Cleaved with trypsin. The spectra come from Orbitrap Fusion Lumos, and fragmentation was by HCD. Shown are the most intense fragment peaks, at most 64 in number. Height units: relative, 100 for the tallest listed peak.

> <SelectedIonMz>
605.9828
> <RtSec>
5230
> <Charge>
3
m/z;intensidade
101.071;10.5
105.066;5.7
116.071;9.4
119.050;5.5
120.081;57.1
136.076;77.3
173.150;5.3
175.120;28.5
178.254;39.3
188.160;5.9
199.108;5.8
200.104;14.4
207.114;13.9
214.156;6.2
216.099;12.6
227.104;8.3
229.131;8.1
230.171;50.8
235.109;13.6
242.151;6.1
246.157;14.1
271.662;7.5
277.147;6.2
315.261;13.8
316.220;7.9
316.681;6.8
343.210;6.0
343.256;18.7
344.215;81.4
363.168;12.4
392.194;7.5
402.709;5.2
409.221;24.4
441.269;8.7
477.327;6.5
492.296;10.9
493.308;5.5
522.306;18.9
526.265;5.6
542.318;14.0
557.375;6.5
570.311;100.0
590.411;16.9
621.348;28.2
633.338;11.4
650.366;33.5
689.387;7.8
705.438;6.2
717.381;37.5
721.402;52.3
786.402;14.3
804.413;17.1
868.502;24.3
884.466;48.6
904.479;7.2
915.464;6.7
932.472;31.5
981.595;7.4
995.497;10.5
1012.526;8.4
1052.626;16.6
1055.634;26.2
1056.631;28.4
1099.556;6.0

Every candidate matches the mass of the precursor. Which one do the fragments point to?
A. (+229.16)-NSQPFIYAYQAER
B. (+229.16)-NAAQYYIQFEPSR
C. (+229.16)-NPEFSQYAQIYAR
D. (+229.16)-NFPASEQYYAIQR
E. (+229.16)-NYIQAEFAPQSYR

C, sequence (+229.16)-NPEFSQYAQIYAR. Tally of matched b and y ions: 2 for A, 2 for B, 15 for C, 3 for D and 2 for E.

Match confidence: confident
Fragment assignments: 101.071 = Imm-Q, 120.081 = Imm-F, 136.076 = Imm-Y, 175.120 = y1, 199.108 = internal PE-CO, 200.104 = internal AQ, 207.114 = internal FS-CO, 214.156 = internal QI-CO, 216.099 = internal SQ, 227.104 = internal PE, 229.131 = y2-NH3, 230.171 = cleaved tag, 235.109 = internal FS, 242.151 = internal QI, 246.157 = y2, 316.220 = a1, 344.215 = b1, 363.168 = internal FSQ, 392.194 = y3-NH3, 409.221 = y3, 441.269 = b2, 522.306 = y4, 542.318 = a3, 570.311 = b3, 633.338 = y5-NH3, 650.366 = y5, 689.387 = a4, 717.381 = b4, 721.402 = y6, 786.402 = b5-H2O, 804.413 = b5, 884.466 = y7, 904.479 = a6, 932.472 = b6, 995.497 = y8-NH3, 1012.526 = y8, 1099.556 = y9